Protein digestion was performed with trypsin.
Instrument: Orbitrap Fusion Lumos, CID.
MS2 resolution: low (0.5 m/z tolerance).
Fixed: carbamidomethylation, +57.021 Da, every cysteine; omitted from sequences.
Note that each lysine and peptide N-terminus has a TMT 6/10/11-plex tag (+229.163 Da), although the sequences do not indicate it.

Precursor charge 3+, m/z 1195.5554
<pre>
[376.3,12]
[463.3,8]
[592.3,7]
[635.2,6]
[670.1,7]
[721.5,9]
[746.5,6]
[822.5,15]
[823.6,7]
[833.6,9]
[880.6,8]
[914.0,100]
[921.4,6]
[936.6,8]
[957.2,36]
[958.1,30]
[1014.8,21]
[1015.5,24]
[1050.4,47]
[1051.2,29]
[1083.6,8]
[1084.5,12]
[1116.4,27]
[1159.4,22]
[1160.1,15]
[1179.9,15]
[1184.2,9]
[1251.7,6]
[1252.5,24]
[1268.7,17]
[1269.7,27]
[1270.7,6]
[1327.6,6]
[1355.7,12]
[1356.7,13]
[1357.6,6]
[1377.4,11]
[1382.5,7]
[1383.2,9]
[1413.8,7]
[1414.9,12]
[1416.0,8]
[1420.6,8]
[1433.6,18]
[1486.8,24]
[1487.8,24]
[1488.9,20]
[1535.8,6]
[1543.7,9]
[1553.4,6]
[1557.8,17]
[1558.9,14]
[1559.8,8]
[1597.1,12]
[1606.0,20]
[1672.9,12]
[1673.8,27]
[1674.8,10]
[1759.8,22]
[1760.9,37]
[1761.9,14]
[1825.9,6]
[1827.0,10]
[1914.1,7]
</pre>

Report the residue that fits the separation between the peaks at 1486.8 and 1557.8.
The residue mass of alanine (A) is 71.0, which matches the gap of 71.0.

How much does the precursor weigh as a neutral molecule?
Evaluating 3 × (m/z − 1.00728) gives 3583.644 Da.

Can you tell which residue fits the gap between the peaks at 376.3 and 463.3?
Gap of 87.0 observed, consistent with residue mass 87.0 for serine (S).

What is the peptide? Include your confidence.
  SLSQTSSYNASMADSPGEESFEDLTEESK: 99%

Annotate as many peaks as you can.
1050.4: y(17)²⁺, 957.2: y(15)²⁺, 1487.8: b(12) isotope, 1486.8: b(12), 1759.8: b(15), 1159.4: y(19)²⁺, 1014.8: y(16)²⁺, 1268.7: b(10), 1557.8: b(13), 822.5: y(5), 1558.9: b(13) isotope, 376.3: y(1), 1672.9: b(14), 1355.7: b(11), 721.5: y(4), 833.6: b(6), 463.3: y(2), 1083.6: b(8), 880.6: b(15)²⁺, 1413.8: y(10), 592.3: y(3), 823.6: y(5) isotope, 1914.1: b(17), 1382.5: b(24)²⁺, 746.5: b(5), 1825.9: y(14)